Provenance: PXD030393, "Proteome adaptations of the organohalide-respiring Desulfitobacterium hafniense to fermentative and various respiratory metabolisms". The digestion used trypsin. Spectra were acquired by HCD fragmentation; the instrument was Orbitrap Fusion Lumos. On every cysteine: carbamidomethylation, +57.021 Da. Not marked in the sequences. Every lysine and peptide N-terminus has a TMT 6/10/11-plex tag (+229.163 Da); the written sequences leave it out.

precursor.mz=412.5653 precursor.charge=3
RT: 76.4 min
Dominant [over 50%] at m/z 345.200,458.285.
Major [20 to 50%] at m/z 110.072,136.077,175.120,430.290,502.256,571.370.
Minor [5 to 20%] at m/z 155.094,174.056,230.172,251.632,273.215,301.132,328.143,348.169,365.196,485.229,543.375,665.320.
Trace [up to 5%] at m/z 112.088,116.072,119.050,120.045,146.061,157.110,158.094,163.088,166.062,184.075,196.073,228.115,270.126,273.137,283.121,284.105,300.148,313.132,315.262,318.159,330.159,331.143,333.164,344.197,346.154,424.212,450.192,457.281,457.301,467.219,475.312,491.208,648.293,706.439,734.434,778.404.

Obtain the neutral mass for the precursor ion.
1234.674 Da. Working: subtract the proton mass 1.00728 from the m/z, then multiply by 3.

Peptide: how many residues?
Residue count: 7.

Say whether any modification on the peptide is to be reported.
Yes. What should be reported: oxidation to kynurenine on W6.

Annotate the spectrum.
- 175.12: y1
- 365.20: y2
- 502.26: y3
- 251.63: y3++
- 665.32: y4
- 333.16: y4++
- 778.40: y5
- 345.20: b1
- 458.29: b2
- 571.37: b3
- 734.43: b4
- 157.11: y1-H2O
- 158.09: y1-NH3
- 348.17: y2-NH3
- 485.23: y3-NH3
- 648.29: y4-NH3
- 430.29: a2
- 543.38: a3
- 706.44: a4
- 273.14: int. YH-CO
- 300.15: int. HW[Trp->Kynurenin]-CO
- 301.13: int. YH
- 328.14: int. HW[Trp->Kynurenin]
- 491.21: int. YHW[Trp->Kynurenin]
- 110.07: imm. H
- 112.09: imm. R-NH3
- 136.08: imm. Y
- 230.17: whole tag

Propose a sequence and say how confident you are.
DLIYHW[Trp->Kynurenin]R
Confidence in the match: good

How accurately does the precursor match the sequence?
Theoretical m/z 412.5627; mass error +6.4 ppm.